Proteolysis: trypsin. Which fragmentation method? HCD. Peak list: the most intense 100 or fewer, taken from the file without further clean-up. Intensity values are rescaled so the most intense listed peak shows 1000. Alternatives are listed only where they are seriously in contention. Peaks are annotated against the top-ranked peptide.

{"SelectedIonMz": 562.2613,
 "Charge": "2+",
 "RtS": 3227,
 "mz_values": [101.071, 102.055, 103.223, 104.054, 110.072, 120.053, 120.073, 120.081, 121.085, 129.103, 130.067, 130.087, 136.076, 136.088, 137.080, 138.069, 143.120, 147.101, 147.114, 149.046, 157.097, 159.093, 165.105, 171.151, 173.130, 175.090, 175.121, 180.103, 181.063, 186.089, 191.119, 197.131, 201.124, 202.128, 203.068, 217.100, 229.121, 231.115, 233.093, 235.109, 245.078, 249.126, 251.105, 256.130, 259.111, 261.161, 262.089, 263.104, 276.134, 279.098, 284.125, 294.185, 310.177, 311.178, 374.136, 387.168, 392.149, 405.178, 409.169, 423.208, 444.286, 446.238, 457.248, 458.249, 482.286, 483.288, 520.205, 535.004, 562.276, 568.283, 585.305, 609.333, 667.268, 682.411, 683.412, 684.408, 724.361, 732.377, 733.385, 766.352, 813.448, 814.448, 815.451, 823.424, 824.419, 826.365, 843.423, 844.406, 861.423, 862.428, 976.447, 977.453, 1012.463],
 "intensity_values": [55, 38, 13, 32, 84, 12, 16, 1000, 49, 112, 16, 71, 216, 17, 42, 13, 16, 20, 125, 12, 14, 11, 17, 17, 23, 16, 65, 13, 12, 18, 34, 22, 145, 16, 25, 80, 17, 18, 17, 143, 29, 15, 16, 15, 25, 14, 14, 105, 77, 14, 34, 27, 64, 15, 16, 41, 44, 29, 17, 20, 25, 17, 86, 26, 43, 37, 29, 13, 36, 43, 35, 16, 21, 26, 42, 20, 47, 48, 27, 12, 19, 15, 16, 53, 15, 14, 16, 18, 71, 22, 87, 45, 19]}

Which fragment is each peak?
y1 +K at 147.114, y2 +Y at 310.177, y3 +F at 457.248, y4 +Q at 585.305, y5 +F at 732.377, y6 +E at 861.423, y7 +D at 976.447, b2 +FD at 263.104, b3 +E at 392.149, b5 +FQ at 667.268, y1-18 at 129.103, y1-17 at 130.087, y4-17 at 568.283, b3-18 at 374.136, a2 at 235.109, DE internal at 245.078, FQ internal at 276.134, EFQ-18 internal at 387.168, EFQ internal at 405.178, FQF internal at 423.208, DEFQ internal at 520.205, imm(Q) at 101.071, imm(E) at 102.055, imm(F) at 120.081, imm(Y) at 136.076, imm(F) 13C at 121.085, imm(Y) 13C at 137.080, y2 13C at 311.178, y3 13C at 458.249, y5 13C at 733.385, y6 13C at 862.428, y7 13C at 977.453

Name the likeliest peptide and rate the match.
FDEFQFYK - 99%

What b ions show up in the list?
b2, b3 and b5.

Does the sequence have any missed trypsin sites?
No, none.